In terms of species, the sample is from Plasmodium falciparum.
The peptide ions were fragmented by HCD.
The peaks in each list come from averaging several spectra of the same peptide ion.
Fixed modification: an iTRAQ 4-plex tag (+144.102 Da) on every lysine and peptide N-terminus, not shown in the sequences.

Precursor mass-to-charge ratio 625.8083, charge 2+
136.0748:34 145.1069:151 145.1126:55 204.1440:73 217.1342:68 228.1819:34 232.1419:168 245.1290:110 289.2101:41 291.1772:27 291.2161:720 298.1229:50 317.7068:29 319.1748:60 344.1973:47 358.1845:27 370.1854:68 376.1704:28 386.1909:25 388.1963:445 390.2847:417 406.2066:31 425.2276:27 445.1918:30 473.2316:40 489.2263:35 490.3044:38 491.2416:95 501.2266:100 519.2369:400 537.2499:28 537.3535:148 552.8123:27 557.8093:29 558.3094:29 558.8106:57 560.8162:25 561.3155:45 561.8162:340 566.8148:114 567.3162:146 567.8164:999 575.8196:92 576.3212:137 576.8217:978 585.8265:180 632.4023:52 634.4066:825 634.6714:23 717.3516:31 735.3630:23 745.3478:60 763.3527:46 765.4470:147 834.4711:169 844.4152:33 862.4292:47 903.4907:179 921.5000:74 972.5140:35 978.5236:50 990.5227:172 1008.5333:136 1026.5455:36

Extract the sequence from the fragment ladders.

The precursor appears at m/z 625.8083 with charge 2+; its neutral mass is 1249.602 Da.

Starting from water plus a proton (19.018), the y series reads from the C-terminus:
y1 291.2161: +272.1983 = K(+144.10)
y2 390.2847: +99.0686 = V
y3 537.3535: +147.0688 = F
y4 634.4066: +97.0531 = P
y5 765.4470: +131.0404 = M
How far from the last y ion to MH+? 485.16 = a gap of unknown composition

We read the b series from the N-terminus, starting from a proton (1.007):
b1 232.1419: +231.1346 = S with the terminal +144.10
b2 319.1748: +87.0329 = S

Between the cleavages of b 319.1748 and y 765.4470, by the precursor mass: 166.99 = S(+79.97)

Matched peptide: SSS[Phospho]MPFVK. Calculated mass: 1249.602 Da.

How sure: confident, 99%
Peak identities:
291.2161	y1
390.2847	y2
537.3535	y3
634.4066	y4
317.7068	y4²⁺
765.4470	y5
232.1419	b1
319.1748	b2
834.4711	y6-H3PO4
921.5000	y7-H3PO4
388.1963	b3-H3PO4
519.2369	b4-H3PO4
763.3527	b6-H3PO4
862.4292	b7-H3PO4
291.1772	a2
576.8217	precursor-H3PO4²⁺
217.1342	int(PF-CO)
245.1290	int(PF)
344.1973	int(PFV)
376.1704	int(MPF)
145.1126	intact tag